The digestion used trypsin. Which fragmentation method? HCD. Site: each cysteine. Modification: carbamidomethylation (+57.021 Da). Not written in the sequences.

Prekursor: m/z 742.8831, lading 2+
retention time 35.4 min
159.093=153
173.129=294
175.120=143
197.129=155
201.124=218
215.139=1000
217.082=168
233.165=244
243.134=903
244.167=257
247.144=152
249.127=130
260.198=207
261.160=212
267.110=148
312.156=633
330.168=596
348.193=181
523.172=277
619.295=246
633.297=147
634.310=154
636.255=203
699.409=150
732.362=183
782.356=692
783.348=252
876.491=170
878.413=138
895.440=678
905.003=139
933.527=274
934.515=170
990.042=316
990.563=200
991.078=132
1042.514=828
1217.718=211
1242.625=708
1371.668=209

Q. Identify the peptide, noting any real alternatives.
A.
* IESLFIYDEDIK [99%]

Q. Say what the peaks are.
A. int SL-CO at 173.13, int SL at 201.12, a2 at 215.14, int ES at 217.08, int LF-CO at 233.17, b2 at 243.13, y2 at 260.20, int LF at 261.16, b3-H2O at 312.16, b3 at 330.17, int SLF at 348.19, int YDED at 523.17, y5 at 619.30, y6 at 782.36, y7-NH3 at 878.41, y7 at 895.44, y8 at 1042.51, y10 at 1242.63, y11 at 1371.67

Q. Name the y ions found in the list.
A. y2, y5, y6, y7, y8, y10 and y11.

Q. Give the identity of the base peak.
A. Peak at m/z 215.139, assigned a2: the first 2 residues (IE), charge 1+, minus CO.

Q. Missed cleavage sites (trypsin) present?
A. Missed cleavages: none.

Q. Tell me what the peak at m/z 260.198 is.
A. Peak m/z 260.198 -> y2: the last 2 residues (IK), charge 1+.